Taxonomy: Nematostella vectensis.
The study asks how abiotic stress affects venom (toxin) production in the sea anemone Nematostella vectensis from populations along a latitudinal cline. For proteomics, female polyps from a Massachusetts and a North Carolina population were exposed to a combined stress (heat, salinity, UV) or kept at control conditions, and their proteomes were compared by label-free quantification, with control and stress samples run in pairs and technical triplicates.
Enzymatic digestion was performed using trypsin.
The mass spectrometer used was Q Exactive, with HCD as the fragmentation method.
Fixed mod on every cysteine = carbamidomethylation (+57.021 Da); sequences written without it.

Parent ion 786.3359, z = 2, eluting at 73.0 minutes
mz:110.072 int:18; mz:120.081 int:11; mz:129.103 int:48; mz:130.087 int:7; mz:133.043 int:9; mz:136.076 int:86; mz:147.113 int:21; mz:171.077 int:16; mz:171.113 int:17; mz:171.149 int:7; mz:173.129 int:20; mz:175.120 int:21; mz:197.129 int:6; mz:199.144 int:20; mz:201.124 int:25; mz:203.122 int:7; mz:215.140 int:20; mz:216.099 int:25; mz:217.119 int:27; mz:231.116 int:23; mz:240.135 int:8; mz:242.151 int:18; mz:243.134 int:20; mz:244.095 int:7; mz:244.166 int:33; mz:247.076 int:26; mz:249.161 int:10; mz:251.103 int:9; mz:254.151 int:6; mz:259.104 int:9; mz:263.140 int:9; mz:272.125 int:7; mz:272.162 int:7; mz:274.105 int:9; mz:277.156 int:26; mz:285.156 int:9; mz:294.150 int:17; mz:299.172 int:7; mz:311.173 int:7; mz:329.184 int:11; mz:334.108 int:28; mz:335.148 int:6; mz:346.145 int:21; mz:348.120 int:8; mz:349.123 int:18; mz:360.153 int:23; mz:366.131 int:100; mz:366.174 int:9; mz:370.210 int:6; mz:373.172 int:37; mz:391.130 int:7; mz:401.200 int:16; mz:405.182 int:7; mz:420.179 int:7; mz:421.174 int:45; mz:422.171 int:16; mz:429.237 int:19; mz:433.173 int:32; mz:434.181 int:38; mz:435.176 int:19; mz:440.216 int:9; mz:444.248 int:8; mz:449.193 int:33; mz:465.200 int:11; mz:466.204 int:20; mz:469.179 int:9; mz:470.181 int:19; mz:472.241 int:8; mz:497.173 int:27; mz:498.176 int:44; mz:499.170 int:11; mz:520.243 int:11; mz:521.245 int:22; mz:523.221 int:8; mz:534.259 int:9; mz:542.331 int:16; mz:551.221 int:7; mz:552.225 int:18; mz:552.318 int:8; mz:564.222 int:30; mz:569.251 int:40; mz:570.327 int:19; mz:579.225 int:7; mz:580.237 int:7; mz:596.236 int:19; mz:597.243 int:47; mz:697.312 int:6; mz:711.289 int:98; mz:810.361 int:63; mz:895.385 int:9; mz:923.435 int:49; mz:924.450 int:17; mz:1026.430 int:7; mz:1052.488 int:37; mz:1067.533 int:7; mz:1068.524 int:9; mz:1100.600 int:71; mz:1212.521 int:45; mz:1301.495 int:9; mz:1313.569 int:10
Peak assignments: 120.08 [imm(F)] | 133.04 [imm(C(cam))] | 175.12 [y_1] | 259.10 [b_3] | 335.15 [y_2] | 360.15 [b_4] | 391.13 [int(TCE)] | 449.19 [y_3] | 564.22 [y_4] | 711.29 [y_5] | 810.36 [y_6] | 923.44 [y_7] | 1052.49 [y_8] | 1212.52 [y_9] | 1313.57 [y_10]
Candidates:
* GSNTCELVFDNCR (high, 99%)
Chemical formula: C62H98N20O24S2
Explained intensity: 22%
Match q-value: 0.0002
From protein: Isovaleryl-CoA dehydrogenase, mitochondrial (NEMVEDRAFT_v1g194219, A7SWC2)
Protein positions: 246-258
Organism: Nematostella vectensis
Observed mass: 1570.657 Da